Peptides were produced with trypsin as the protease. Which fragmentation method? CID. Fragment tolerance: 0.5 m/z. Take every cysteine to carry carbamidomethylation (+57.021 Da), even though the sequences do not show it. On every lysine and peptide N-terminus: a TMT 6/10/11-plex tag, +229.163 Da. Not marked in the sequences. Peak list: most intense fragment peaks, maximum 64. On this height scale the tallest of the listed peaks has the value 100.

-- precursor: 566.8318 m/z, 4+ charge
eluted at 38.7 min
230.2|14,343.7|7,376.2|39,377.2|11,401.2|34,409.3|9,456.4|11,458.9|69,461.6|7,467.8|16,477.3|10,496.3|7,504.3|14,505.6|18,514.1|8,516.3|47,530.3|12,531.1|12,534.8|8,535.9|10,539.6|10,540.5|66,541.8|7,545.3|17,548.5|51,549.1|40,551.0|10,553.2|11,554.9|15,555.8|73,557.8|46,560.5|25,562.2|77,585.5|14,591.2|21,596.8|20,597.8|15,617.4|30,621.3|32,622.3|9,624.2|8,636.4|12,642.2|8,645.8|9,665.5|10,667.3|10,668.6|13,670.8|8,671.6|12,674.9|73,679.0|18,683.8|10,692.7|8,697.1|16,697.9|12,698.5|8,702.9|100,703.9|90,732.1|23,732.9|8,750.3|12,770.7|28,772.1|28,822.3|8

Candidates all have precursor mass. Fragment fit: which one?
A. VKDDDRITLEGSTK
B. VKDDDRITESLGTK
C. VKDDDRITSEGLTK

Select A (VKDDDRITLEGSTK).

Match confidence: very high
Peak annotations: y10 2+ (674.9), b4 2+ (458.9), b5 2+ (516.3), y1 (376.2), b3 2+ (401.2), y4 (621.3), y9 2+ (617.4), b2-H2O (668.6), y5 (750.3), y1 13C (377.2), y8 2+ (539.6), y2 (477.3), y4 13C (622.3), b8-H2O 2+ (692.7), b2 2+ (343.7)